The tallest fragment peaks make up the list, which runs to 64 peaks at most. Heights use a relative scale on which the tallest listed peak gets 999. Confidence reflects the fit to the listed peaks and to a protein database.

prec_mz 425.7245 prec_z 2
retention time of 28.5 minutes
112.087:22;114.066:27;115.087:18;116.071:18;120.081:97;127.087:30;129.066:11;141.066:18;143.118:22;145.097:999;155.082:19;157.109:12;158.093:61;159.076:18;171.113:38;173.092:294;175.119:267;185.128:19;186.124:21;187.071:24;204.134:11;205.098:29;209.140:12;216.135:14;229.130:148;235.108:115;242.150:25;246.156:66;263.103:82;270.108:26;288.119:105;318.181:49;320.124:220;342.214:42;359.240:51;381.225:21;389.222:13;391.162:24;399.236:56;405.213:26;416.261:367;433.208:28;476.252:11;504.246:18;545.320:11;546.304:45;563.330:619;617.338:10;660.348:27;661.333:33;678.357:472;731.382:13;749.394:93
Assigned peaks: y1 +R at 175.119; y2 +A at 246.156; y3 +L at 359.240; y4 +G at 416.261; y5 +F at 563.330; y6 +D at 678.357; y7 +A at 749.394; b2 +TA at 173.092; b3 +D at 288.119; y1-H2O at 157.109; y1-NH3 at 158.093; y2-NH3 at 229.130; y3-NH3 at 342.214; y4-NH3 at 399.236; y5-NH3 at 546.304; y6-H2O at 660.348; y6-NH3 at 661.333; y7-H2O at 731.382; b2-H2O at 155.082; b3-H2O at 270.108; a2 at 145.097; internal GL-CO at 143.118; internal AD-CO at 159.076; internal GL at 171.113; internal LA at 185.128; internal AD at 187.071; internal FG at 205.098; internal DF-CO at 235.108; internal GLA at 242.150; internal DF at 263.103; internal FGL at 318.181; internal DFG at 320.124; internal ADFG at 391.162; internal DFGL at 433.208; immonium R-NH3 at 112.087; immonium F at 120.081
Candidate peptides: {"TADFGLAR": 0.99}
Modifications: none
Formula: C37H59N11O12
Error: -0.0 ppm
Matched intensity: 94%
Bond coverage: 7 of 7
Residues the ladder does not order: none

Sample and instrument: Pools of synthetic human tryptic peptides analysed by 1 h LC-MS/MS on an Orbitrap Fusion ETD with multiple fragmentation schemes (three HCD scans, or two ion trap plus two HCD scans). Conditions of this sample: run type: standard. Fragmented using HCD. Source: synthetic peptides.